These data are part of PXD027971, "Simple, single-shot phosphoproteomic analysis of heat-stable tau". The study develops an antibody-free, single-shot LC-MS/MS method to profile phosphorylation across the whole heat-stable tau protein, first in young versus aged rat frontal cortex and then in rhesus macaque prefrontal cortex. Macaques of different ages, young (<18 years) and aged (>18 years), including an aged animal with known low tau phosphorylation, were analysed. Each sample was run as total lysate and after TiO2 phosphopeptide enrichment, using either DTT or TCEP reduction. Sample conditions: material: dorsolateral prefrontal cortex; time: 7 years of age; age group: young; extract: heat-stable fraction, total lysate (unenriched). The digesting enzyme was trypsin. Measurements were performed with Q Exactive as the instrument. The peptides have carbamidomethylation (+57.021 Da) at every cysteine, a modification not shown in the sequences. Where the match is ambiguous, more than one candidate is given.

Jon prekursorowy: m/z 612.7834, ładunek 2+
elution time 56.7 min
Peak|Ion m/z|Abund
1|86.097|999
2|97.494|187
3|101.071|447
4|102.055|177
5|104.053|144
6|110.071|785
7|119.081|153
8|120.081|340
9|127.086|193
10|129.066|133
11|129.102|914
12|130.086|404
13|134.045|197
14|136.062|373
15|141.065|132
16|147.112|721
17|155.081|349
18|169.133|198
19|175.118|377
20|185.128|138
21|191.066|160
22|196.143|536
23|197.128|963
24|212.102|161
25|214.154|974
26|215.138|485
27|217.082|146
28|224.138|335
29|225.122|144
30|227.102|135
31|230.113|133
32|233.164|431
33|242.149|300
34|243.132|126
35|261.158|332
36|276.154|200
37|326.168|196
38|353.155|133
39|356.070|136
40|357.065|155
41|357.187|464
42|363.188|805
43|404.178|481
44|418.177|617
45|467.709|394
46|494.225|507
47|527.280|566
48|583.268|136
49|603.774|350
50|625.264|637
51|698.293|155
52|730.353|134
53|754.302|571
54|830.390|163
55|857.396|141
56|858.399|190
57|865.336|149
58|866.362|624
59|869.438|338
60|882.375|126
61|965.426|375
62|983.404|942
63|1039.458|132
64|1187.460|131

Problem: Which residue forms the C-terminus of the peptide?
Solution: Lysine (K).

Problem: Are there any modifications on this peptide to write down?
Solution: No modifications to list.

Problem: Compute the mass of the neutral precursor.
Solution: That works out to 1223.552 Da: (m/z − 1.00728) × 2.

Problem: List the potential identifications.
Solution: QLTQEMMSEK
Chance of being right: 99%

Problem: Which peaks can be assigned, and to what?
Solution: 147.112: y1, 276.154: y2, 363.188: y3, 494.225: y4, 625.264: y5, 754.302: y6, 983.404: y8, 242.149: b2, 129.102: y1-H2O, 130.086: y1-NH3, 865.336: y7-NH3, 224.138: b2-H2O, 225.122: b2-NH3, 326.168: b3-NH3, 583.268: b5-NH3, 101.071: a1, 214.154: a2, 603.774: precursor-H2O++, 197.128: internal LT-H2O, 212.102: internal TQ-H2O, 215.138: internal LT, 217.082: internal SE, 230.113: internal TQ, 86.097: imm L/I, 102.055: imm E, 104.053: imm M

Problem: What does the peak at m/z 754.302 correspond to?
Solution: The peak at m/z 754.302 belongs to y6, i.e. the last 6 residues (EMMSEK), charge 1+.